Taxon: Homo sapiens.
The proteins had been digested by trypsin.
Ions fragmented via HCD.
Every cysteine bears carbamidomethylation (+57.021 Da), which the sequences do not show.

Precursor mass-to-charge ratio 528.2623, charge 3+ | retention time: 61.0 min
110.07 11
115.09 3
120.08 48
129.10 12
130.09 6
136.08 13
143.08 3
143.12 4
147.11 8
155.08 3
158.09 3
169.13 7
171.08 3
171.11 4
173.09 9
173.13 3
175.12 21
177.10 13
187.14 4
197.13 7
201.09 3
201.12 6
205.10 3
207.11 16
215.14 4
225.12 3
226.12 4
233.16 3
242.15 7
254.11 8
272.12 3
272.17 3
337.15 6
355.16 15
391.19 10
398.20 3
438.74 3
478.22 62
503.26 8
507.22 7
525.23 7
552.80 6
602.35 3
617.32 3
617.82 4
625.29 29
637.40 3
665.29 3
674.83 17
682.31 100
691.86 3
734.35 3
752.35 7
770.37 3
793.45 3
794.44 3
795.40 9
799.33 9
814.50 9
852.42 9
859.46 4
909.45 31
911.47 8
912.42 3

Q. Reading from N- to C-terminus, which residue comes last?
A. The residue is arginine (R).

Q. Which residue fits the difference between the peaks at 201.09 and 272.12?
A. The gap is 71.03, which matches alanine (A), residue mass 71.04.

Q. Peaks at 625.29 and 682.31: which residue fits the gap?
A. Peak-to-peak difference 57.02; matches glycine (G), residue mass 57.02.

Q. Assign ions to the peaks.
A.
y1 +R 175.12
y3 +SE 391.19
y4 +S 478.22
y5 +F 625.29
y6 +G 682.31
y7 +L 795.40
y7++ 398.20
y8 +G 852.42
y9 +G 909.45
b2 +EA 201.09
b3 +A 272.12
y1-NH3 158.09
y6-NH3 665.29
b3-H2O 254.11
b4-H2O 355.16
a2 173.09
internal AA-CO 115.09
internal AA 143.08
internal LG-CO 143.12
internal LG 171.11
internal GF-CO 177.10
internal TL-CO 187.14
internal TL-H2O 197.13
internal GF 205.10
internal TL 215.14
F immonium 120.08

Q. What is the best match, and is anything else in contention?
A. EAATSTLGGLGFSSER (0.99)

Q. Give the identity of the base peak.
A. m/z 682.31: y6, the last 6 residues (GFSSER), charge 1+.

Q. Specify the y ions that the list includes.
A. y1, y3, y4, y5, y6, y7, y8 and y9.